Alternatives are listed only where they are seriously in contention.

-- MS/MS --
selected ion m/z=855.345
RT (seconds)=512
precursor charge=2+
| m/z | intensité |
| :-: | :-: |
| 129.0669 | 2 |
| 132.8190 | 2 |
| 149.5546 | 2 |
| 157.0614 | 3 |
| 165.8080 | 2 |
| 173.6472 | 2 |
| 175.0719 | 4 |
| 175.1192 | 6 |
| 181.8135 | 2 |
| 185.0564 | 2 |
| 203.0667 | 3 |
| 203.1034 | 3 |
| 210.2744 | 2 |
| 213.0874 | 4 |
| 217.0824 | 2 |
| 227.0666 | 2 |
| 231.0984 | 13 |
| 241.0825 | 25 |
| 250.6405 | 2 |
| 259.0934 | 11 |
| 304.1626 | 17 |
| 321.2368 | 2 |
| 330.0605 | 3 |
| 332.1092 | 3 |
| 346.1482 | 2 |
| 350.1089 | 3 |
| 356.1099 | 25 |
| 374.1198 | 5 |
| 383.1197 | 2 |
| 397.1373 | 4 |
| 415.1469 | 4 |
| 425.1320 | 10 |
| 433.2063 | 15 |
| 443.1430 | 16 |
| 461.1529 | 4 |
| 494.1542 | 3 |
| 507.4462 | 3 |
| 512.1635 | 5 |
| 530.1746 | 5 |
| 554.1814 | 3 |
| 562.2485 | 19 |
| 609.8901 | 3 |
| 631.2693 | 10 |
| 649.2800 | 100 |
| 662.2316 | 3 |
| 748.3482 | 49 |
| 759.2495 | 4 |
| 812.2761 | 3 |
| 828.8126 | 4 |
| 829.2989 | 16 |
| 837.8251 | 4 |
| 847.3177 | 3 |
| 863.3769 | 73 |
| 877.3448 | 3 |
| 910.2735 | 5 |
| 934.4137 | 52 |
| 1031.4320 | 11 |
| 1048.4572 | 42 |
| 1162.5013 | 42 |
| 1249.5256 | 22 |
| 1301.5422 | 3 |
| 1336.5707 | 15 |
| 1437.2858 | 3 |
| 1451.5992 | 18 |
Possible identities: {"EEDSSNNADVSEEER": "very high"}
Mods: none; Formula: C64H100N20O35; Share of listed intensity explained: 87%; Protein: SUMO-activating enzyme subunit 2 (UBA2, Q9UBT2); Position in protein: 594-608; Taxon: Homo sapiens; Precursor neutral mass: 1708.675 Da
Peak labels: y5 = 649.2800, y7 = 863.3769, y8 = 934.4137, y6 = 748.3482, y10 = 1162.5013, y9 = 1048.4572, b3-H2O = 356.1099, b2-H2O = 241.0825, y11 = 1249.5256, y4 = 562.2485, y13 = 1451.5992, y2 = 304.1626, b4-H2O = 443.1430, b8-H2O = 829.2989, y12 = 1336.5707, y3 = 433.2063, a2 = 231.0984, b2 = 259.0934, y9-NH3 = 1031.4320, y5-H2O = 631.2693, y1 = 175.1192, b5-H2O = 530.1746, b3 = 374.1198, int SS = 175.0719, b7-NH3 = 759.2495, b4 = 461.1529, b8 = 847.3177, b6 = 662.2316, int DS = 203.0667, int EDS = 332.1092, int SS-H2O = 157.0614, int DS-H2O = 185.0564, int SE = 217.0824

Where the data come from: The sample comes from Homo sapiens. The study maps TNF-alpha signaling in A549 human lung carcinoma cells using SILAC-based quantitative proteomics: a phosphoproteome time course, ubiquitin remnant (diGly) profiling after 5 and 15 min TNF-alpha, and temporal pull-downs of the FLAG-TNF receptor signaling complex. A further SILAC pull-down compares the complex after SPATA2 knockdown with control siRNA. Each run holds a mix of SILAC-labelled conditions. The sample: strain: A549; material: cells; treatment: TNF-alpha; extract: TiO2 phosphopeptide enrichment. Peptides were fragmented with HCD.